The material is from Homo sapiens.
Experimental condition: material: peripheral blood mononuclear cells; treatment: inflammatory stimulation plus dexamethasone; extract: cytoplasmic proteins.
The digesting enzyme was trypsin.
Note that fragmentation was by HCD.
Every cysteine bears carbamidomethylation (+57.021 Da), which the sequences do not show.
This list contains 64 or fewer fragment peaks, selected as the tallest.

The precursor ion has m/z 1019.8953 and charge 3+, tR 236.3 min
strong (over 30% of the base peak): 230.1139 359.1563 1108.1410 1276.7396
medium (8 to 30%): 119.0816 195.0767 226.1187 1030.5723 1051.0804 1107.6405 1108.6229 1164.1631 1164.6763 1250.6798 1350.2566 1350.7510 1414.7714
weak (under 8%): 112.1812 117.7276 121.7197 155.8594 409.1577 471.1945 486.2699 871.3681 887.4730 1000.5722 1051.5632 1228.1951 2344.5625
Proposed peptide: TQEFPQILTLIGRNPVGYPLAWQFLR (0.90)
Mods: none | Calculated mass: 3056.6600 Da | Precursor mass error: +1.3 ppm | Bond coverage: 11 of 25 | From protein: Endoplasmic reticulum aminopeptidase 1 (ERAP1, Q9NZ08) | Position in protein: 829-854
Fragment annotation: PQ internal (226.1187); b2 (230.1139); b3 (359.1563); FPQI internal (486.2699); y15^2 (887.4730); y17^2 (1000.5722); y8 (1030.5723); y18^2 (1051.0804); y19^2 (1107.6405); y20^2 (1164.1631); y21^2 (1228.1951); y10 (1250.6798); y22^2 (1276.7396); y23^2 (1350.2566); y23^2+i (1350.7510); y24^2 (1414.7714)